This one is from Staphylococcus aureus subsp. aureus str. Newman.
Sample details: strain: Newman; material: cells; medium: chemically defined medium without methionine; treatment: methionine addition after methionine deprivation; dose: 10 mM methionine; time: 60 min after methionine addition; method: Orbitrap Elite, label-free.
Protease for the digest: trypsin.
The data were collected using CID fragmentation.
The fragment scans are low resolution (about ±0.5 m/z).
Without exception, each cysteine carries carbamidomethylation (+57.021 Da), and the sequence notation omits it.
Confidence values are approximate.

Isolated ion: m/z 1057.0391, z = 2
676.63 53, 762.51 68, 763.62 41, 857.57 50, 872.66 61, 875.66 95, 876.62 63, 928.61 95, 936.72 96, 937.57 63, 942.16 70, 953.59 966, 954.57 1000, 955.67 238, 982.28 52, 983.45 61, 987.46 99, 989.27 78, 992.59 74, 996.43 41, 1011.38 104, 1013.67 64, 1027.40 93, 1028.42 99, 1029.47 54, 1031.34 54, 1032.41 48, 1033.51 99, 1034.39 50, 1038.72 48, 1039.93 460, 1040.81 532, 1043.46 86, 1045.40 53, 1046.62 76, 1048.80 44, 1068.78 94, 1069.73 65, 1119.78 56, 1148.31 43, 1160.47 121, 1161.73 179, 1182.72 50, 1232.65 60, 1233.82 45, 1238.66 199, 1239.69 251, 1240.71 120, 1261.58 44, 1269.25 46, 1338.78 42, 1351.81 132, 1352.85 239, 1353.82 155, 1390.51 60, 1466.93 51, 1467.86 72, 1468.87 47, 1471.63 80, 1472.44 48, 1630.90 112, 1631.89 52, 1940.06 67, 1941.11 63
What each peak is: {"y(8)": 953.59, "y(9) +D": 1068.78, "y(11) +GI": 1238.66, "y(12) +L": 1351.81, "y(12)++": 676.63, "y(13) +D": 1466.93, "y(16)++ +ELY": 936.72, "b(6)": 762.51, "b(7) +L": 875.66, "b(10) +GID": 1160.47, "b(7)-H2O": 857.57, "b(11)-H2O": 1239.69, "b(6) M+1": 763.62, "b(7) M+1": 876.62, "y(9) M+1": 1069.73}
Proposed peptide: LQELYDLGIDPFGSKFDR - strong, 90%
Chemical formula: C97H145N23O30 | Calculated monoisotopic mass: 2112.0528 Da | Share of listed intensity explained: 30% | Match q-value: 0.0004 | Measured neutral mass: 2112.064 Da | Order taken from the database: L1-Q2, E3-Y5, G8-I9, P11-R18